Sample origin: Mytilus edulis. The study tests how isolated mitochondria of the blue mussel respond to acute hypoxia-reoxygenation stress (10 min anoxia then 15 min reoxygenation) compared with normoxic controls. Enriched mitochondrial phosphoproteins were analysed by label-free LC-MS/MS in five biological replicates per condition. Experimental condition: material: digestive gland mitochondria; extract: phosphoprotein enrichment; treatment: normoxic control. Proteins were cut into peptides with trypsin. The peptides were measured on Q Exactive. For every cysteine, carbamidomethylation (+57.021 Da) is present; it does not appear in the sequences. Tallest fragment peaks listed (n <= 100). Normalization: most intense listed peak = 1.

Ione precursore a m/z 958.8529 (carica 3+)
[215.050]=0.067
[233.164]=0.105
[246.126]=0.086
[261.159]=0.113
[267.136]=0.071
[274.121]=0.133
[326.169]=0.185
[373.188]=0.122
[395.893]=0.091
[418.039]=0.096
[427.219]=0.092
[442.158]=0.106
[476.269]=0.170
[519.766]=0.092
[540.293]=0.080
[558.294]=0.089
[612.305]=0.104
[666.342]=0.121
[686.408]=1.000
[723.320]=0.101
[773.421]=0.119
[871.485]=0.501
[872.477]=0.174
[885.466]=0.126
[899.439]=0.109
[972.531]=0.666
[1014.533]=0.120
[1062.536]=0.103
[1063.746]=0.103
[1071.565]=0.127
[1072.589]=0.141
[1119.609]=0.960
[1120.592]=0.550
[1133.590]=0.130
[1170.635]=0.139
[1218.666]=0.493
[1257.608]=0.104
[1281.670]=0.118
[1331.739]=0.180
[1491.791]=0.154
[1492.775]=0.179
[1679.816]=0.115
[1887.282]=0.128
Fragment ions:
ion	m/z
y4	476.269
y6	686.408
y8	871.485
y9	972.531
y10	1119.609
y11	1218.666
y12	1331.739
y13	1491.791
b7	773.421
b11	1071.565
b12	1170.635
FI-CO internal	233.164
CL-CO internal	246.126
FI internal	261.159
CL internal	274.121
PLD internal	326.169
VCL internal	373.188
PLDT internal	427.219
Top candidate: VSPVKDFIAGGVGGVCLVFTGQPLDTIK (prob. 0.90)
Modifications: only the fixed ones
Elemental formula: C131H212N32O38S
Theoretical neutral mass: 2873.5361 Da
Error: +0.3 ppm
Explained intensity: 62%
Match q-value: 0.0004
Protein's organism: Mytilus edulis
Order taken from the database: V1-F7, I8-G11, G13-V15, G21-Q22, P23-L24, D25-K28